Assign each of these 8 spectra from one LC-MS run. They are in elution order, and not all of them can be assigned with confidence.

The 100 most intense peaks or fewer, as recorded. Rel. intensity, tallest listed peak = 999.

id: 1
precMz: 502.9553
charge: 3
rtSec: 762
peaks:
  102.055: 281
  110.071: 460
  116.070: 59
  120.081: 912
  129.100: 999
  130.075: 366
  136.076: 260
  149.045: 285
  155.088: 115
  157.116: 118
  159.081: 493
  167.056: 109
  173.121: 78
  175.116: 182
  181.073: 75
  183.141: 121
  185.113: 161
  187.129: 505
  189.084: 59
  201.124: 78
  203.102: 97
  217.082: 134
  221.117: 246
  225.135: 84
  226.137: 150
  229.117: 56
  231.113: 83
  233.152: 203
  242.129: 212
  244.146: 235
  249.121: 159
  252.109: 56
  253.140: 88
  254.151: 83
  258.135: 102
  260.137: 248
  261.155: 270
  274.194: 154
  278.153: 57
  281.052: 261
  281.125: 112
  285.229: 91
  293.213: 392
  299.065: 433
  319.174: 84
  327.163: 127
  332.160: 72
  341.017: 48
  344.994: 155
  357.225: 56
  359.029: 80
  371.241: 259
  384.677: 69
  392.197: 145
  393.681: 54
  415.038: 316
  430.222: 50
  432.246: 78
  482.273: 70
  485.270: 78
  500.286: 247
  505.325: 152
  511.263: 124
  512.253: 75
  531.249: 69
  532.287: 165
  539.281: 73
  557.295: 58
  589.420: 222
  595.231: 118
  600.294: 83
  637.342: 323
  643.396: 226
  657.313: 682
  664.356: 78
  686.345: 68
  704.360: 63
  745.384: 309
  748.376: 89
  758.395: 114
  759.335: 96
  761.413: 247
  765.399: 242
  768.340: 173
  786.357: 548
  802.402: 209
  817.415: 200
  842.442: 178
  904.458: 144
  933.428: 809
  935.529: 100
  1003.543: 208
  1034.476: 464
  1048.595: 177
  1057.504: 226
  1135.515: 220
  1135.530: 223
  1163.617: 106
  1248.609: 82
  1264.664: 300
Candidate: KITDLGLQHEPVR picked at isotope +1
Assignment confidence: 90%
Alternative assignments: -
Chemical formula: C66H112N20O20
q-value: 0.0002
What each peak is:
immonium E: 102.055
immonium H: 110.071
y1: 175.116
y4-NH3++: 242.129
y5++: 319.174
y3: 371.241
y4-H2O: 482.273
y4: 500.286
y5: 637.342
y6-NH3: 748.376
y6: 765.399
y9: 1048.595
y10: 1163.617
y11: 1264.664

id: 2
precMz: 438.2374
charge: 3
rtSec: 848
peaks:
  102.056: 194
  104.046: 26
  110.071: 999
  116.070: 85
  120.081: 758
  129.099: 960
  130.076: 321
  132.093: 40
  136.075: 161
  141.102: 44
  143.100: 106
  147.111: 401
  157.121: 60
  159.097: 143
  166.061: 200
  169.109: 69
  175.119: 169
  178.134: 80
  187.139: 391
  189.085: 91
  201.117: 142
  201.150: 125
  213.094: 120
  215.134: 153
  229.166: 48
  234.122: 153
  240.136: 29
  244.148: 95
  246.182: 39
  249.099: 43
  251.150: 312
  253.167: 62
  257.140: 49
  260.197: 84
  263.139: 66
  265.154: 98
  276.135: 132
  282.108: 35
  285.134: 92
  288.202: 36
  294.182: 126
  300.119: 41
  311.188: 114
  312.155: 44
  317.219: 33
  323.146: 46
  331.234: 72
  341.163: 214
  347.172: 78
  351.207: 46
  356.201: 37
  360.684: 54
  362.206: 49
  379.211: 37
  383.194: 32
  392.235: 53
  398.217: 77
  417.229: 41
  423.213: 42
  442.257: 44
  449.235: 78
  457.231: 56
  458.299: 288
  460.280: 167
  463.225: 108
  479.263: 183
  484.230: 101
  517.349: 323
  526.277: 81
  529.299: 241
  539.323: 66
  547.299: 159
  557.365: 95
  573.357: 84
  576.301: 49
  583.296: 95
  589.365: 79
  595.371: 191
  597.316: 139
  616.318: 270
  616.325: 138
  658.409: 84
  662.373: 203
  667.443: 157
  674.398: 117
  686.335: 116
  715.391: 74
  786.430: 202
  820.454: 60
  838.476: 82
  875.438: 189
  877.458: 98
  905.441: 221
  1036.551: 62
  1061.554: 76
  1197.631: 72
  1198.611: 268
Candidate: LHFQAVHANFK picked at isotope +1
Assignment confidence: 99%
Alternative assignments: -
Chemical formula: C62H90N18O14
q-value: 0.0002
What each peak is:
immonium H: 110.071
immonium F: 120.081
y1: 147.111
y4++: 240.136
b2: 251.150
y2: 294.182
internal HAN: 323.146
internal FQA: 347.172
internal AVHA: 379.211
b3: 398.217
b7++: 417.229
y8-NH3++: 449.235
y4: 479.263
internal HFQA: 484.230
b4: 526.277
b10++: 583.296
b5: 597.316
y5: 616.318
y6: 715.391
y7: 786.430
y9: 1061.554
y10: 1198.611

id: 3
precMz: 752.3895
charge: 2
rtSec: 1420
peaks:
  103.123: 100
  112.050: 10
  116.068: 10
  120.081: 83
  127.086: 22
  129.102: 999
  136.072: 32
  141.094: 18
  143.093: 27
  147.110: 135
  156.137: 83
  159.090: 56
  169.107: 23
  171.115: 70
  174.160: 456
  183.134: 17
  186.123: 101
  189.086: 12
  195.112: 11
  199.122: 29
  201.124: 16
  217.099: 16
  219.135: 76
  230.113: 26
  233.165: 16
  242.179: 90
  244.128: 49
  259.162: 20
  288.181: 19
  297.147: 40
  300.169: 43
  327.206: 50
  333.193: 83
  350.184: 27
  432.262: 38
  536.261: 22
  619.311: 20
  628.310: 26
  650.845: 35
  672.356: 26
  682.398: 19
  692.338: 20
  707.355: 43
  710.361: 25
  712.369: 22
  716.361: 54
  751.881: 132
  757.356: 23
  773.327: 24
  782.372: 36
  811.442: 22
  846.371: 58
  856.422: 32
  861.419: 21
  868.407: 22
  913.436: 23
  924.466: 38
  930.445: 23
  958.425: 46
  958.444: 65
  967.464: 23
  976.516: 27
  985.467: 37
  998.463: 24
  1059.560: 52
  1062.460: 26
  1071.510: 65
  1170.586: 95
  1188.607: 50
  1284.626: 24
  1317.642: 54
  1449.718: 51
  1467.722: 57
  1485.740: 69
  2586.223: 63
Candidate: GKEETFEHIVWK picked at isotope +1
Assignment confidence: 99%
Alternative assignments: -
Chemical formula: C70H103N17O20
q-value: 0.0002
What each peak is:
immonium F: 120.081
y1-H2O: 129.102
y1: 147.110
immonium W: 159.090
b2: 186.123
y2: 333.193
y3: 432.262
b9++: 536.261
y5: 682.398
b6: 692.338
parent++: 751.881
y6: 811.442
b8: 958.425
y8: 1059.560
b9: 1071.510
b10: 1170.586
y9: 1188.607
y10: 1317.642

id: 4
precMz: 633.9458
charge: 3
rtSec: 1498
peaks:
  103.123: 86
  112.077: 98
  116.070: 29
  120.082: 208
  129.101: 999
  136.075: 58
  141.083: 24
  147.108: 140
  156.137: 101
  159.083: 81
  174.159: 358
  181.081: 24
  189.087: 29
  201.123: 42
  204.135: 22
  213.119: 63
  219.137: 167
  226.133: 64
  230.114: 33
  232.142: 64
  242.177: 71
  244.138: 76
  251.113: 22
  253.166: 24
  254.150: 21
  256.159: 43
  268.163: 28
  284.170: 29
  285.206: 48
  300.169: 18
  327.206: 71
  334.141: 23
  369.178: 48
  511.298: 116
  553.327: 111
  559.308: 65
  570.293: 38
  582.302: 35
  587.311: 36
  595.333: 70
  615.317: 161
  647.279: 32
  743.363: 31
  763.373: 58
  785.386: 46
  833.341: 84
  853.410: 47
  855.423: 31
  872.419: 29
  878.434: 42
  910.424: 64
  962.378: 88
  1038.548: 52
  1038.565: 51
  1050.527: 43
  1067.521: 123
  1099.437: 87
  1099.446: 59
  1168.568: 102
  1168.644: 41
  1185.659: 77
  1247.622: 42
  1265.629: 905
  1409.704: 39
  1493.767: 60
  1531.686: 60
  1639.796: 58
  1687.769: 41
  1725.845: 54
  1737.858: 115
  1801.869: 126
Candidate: (+27.99)-DPKVFWHEGENGEDGR
Assignment confidence: 25%
Alternative assignments: DPK(+27.99)VFWHEGENGEDGR (confidence 15%); another sequence or form (confidence 60%)
What each peak is (best match):
immonium F: 120.082
y2: 232.142
b3: 369.178
b5: 615.317
y6: 647.279
y8: 833.341
y9: 962.378
y10: 1099.437

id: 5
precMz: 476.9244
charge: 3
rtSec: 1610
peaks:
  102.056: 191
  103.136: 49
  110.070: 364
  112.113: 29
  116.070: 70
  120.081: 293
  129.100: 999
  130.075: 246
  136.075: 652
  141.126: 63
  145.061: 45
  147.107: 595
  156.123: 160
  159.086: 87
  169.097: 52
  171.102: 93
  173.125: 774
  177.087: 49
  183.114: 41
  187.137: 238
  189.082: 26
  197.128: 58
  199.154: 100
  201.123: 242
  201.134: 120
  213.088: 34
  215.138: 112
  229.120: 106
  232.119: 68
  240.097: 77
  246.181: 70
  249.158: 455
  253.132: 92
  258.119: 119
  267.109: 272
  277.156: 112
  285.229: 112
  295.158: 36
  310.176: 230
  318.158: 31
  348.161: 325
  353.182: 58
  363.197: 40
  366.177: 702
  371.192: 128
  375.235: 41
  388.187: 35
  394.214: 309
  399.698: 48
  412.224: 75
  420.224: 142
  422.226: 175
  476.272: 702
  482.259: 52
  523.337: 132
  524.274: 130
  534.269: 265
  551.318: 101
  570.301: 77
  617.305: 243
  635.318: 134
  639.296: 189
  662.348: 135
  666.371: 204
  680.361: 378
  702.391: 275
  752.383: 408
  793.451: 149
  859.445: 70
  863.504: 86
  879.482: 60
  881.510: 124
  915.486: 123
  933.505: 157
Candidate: HEVPATLEQLYK picked at isotope +1
Assignment confidence: 99%
Alternative assignments: -
Chemical formula: C65H102N16O20
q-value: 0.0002
What each peak is:
immonium E: 102.056
immonium H: 110.070
immonium Y: 136.075
b4++: 232.119
b2: 267.109
y2: 310.176
b6++: 318.158
b3-H2O: 348.161
internal LEQ-H2O: 353.182
b3: 366.177
internal LEQ: 371.192
b5: 534.269
y4: 551.318
b6-H2O: 617.305
b6: 635.318
y5-H2O: 662.348
y5: 680.361
y6: 793.451

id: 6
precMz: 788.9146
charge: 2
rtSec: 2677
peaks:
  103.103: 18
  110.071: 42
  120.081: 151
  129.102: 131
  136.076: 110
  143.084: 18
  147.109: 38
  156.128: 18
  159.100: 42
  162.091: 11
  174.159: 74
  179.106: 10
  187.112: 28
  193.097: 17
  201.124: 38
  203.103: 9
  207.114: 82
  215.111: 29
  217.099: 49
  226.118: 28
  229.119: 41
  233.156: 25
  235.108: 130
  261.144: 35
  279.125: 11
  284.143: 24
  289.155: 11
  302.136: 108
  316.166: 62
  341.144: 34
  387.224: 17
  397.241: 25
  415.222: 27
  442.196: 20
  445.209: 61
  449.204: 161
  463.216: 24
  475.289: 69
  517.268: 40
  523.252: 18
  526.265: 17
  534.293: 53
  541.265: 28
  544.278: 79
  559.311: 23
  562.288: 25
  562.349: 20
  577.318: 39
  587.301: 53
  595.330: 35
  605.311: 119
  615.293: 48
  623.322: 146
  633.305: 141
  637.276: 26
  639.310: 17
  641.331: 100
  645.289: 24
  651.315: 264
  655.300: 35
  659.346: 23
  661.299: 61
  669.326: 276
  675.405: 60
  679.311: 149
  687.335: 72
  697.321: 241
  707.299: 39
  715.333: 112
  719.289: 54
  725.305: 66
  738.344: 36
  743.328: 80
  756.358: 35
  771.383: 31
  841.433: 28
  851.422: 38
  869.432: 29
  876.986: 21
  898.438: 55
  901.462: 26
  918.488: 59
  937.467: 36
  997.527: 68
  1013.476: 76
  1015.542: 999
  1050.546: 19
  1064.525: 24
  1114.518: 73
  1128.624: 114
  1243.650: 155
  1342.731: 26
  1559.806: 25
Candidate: FSVDLPQDTVNTLK
Assignment confidence: 99%
Alternative assignments: -
Chemical formula: C70H113N17O24
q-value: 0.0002
What each peak is:
immonium F: 120.081
y1-H2O: 129.102
a2: 207.114
b2-H2O: 217.099
b2: 235.108
internal SVD: 302.136
b3-H2O: 316.166
internal PQD: 341.144
internal SVDL: 415.222
internal PQDT: 442.196
b4: 449.204
y4: 475.289
a5: 534.293
internal PQDTV: 541.265
b5-H2O: 544.278
b5: 562.288
b6-H2O: 641.331
b6: 659.346
y6: 675.405
y8-NH3: 901.462
y8: 918.488
y9-H2O: 997.527
y9: 1015.542
y10: 1128.624
y11: 1243.650
y12: 1342.731

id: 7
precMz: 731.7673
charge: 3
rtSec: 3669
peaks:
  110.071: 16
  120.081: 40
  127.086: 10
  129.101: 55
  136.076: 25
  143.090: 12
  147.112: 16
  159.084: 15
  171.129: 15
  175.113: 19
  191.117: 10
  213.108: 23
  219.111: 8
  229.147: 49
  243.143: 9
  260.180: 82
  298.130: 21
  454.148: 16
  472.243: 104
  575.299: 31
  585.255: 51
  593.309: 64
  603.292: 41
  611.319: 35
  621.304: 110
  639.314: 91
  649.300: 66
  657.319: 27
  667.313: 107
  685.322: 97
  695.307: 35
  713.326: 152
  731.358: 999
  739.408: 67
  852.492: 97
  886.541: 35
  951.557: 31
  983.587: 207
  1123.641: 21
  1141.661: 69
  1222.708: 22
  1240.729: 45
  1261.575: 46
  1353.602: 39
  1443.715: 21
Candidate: NKPITANIVVGTPGTVLDLIR picked at isotope +2
Assignment confidence: 90%
Alternative assignments: -
Chemical formula: C98H171N27O29
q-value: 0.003
What each peak is:
b2: 243.143
b7: 739.408
b8: 852.492
y8: 886.541
b9: 951.557
y9: 983.587
y11-H2O: 1123.641
y11: 1141.661
y12-H2O: 1222.708
y12: 1240.729

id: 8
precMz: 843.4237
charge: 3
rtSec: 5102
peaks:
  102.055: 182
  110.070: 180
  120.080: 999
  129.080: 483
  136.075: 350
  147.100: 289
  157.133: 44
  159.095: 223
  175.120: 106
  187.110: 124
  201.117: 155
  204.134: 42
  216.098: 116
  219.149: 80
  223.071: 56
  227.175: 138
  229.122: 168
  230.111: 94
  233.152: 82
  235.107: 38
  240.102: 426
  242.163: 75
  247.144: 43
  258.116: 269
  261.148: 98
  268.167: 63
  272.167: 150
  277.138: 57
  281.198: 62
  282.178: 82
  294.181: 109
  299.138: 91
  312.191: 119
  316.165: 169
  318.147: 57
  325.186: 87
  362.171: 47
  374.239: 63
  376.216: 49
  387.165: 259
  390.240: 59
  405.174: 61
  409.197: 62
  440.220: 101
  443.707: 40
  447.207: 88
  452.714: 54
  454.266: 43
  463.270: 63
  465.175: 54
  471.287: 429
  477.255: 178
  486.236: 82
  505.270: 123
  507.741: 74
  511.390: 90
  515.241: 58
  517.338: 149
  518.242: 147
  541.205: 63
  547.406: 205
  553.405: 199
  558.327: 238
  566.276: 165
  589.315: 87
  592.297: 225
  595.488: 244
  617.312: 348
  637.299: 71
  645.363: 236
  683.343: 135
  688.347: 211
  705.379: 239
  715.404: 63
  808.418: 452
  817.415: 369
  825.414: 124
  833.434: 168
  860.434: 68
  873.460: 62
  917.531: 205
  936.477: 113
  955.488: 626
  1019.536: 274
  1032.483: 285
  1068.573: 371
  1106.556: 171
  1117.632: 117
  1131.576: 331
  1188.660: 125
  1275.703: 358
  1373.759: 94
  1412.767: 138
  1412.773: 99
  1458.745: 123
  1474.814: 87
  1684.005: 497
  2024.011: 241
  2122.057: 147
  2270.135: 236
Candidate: EQFVDYWFHSATVVLLDTTQK picked at isotope +1
Assignment confidence: 99%
Alternative assignments: -
Chemical formula: C118H171N27O35
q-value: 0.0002
What each peak is:
a1: 102.055
immonium H: 110.070
immonium F: 120.080
immonium Y: 136.075
a2: 230.111
b2-H2O: 240.102
internal FVD: 362.171
y3: 376.216
b3-H2O: 387.165
b3: 405.174
internal DYW: 465.175
y4: 477.255
b4-H2O: 486.236
y5: 592.297
y6-NH3: 688.347
y6: 705.379
y15++: 873.460
y8: 917.531
y10: 1117.632
y11: 1188.660
y12: 1275.703
y13: 1412.773
y17: 2024.011
y19: 2270.135

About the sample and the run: Digest: trypsin.